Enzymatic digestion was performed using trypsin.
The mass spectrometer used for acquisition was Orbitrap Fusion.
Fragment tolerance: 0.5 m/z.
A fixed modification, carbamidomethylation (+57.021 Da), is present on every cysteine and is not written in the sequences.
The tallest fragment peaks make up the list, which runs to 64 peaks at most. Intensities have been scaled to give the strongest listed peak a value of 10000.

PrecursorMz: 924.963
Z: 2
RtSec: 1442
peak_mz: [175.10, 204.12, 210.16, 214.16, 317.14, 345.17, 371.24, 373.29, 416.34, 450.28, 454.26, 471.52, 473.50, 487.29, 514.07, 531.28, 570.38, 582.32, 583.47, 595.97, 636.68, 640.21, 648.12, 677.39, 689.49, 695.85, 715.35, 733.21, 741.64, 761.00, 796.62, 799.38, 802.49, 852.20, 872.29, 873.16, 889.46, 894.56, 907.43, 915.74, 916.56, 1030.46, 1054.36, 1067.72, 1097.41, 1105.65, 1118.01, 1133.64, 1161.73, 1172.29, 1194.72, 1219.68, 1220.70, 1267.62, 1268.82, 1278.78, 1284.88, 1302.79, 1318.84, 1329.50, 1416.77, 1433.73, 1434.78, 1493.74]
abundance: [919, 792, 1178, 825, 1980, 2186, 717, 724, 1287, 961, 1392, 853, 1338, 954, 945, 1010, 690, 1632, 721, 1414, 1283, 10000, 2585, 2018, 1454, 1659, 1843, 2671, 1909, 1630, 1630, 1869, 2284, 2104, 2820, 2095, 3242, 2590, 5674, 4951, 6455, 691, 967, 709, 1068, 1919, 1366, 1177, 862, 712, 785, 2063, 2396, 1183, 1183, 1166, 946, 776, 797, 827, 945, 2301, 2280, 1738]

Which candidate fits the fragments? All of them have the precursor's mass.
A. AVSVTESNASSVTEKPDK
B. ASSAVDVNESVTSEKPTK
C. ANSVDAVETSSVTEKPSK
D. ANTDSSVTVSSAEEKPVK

Option B. Per candidate, the matched b and y ions number 6 for A, 14 for B, 4 for C and 5 for D.

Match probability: 99%
Peak assignments:
317.14,b4
345.17,y3
416.34,b5
531.28,b6
689.49,y6
802.49,y15²⁺
889.46,y8
915.74,precursor-H2O²⁺
1105.65,y10
1219.68,y11
1318.84,y12
1433.73,y13
1434.78,y13 iso1